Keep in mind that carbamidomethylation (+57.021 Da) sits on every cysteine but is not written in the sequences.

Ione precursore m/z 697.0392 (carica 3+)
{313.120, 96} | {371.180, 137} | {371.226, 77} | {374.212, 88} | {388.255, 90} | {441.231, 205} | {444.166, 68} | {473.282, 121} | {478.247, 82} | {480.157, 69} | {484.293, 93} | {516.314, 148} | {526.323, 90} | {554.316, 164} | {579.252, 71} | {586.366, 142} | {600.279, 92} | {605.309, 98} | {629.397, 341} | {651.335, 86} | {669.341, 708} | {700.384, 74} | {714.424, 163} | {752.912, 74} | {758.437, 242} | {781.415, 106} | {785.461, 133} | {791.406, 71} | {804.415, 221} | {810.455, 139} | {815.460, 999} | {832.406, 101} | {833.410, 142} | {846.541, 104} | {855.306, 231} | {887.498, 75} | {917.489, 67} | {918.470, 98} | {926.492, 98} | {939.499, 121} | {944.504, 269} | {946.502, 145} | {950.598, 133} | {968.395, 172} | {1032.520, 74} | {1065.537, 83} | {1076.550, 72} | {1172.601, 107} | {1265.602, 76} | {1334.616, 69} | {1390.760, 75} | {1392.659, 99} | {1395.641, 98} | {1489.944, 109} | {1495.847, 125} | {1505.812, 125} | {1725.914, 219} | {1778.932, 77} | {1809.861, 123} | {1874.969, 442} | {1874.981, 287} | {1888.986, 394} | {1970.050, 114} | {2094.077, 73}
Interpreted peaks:
388.26: y(3) +QLK
516.31: y(4) +Q
629.40: y(5) +L
758.44: y(6) +E
815.46: y(7) +G
944.50: y(8) +E
1172.60: y(10) +DI
1725.91: y(15)
1888.99: y(16) +Y
804.42: b(7)
917.49: b(8) +I
1032.52: b(9) +D
371.23: y(3)-NH3
926.49: y(8)-H2O
441.23: PTLE internal
554.32: PTLEI internal
669.34: PTLEID internal
Match: SIYPTLEIDIEGELQQLK [almost certain, 99%]
Calculated monoisotopic mass: 2088.0991 Da
Explained intensity: 45%
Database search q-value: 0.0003
Species: Mus musculus

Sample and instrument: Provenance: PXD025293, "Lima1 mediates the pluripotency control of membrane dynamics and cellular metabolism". organism=Mus musculus. The sample: treatment: proximity-dependent biotinylation of Lima1 interactors; extract: anti-biotin antibody enrichment of biotinylated peptides. The sample was digested using trypsin. For these measurements the instrument was timsTOF Pro. The peak lists were processed by MaxQuant, which moves fragments of known charge to their 1+ m/z.